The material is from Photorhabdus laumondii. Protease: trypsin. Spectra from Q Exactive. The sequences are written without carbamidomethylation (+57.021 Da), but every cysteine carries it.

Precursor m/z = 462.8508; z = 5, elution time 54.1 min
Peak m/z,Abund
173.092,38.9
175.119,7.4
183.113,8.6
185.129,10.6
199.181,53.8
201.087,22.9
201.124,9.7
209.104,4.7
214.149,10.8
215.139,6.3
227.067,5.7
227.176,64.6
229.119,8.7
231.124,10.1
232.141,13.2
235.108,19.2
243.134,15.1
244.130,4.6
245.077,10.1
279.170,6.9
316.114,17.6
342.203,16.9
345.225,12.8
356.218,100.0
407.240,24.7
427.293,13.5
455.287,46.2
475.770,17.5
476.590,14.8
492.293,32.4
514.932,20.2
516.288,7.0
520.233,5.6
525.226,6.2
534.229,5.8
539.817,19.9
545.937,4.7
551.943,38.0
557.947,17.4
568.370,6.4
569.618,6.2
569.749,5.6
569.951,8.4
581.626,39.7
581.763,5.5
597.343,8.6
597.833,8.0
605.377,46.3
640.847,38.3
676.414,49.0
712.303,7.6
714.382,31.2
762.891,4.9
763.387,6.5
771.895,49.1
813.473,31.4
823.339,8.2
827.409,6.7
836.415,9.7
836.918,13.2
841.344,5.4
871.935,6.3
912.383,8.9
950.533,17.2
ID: IIEVLAEDFSDKHHALFLGR [very strong]
Modifications: none; Calculated mass: 2309.2168 Da; Precursor error: +0.3 ppm; Bonds covered: 17 of 19; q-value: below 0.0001; Protein match: Glutamine--fructose-6-phosphate aminotransferase [isomerizing] (glmS, Q7NA97); Organism: Photorhabdus laumondii; Neutral mass: 2309.218 Da
What each peak is: [(173.092, "int AE-28"), (175.119, "y1"), (185.129, "int LA"), (199.181, "a2"), (201.087, "int AE"), (201.124, "int EV-28"), (209.104, "int HA"), (215.139, "int IE-28"), (227.067, "int ED-18"), (227.176, "b2"), (229.119, "int EV"), (232.141, "y2"), (235.108, "int FS"), (243.134, "int IE"), (244.130, "int DK"), (245.077, "int ED"), (316.114, "int AED"), (342.203, "int IEV"), (345.225, "y3"), (356.218, "b3"), (407.240, "y7^2"), (427.293, "a4"), (455.287, "b4"), (475.770, "y8^2"), (476.590, "y12^3"), (492.293, "y4"), (514.932, "y13^3"), (539.817, "y9^2"), (557.947, "y14^3"), (568.370, "b5"), (581.626, "y15^3"), (605.377, "y5"), (640.847, "y11^2"), (676.414, "y6"), (714.382, "y12^2"), (762.891, "y13-18^2"), (763.387, "y13-17^2"), (771.895, "y13^2"), (813.473, "y7"), (827.409, "y14-18^2"), (836.415, "y14^2"), (836.918, "y14^2+i"), (871.935, "y15^2"), (950.533, "y8")]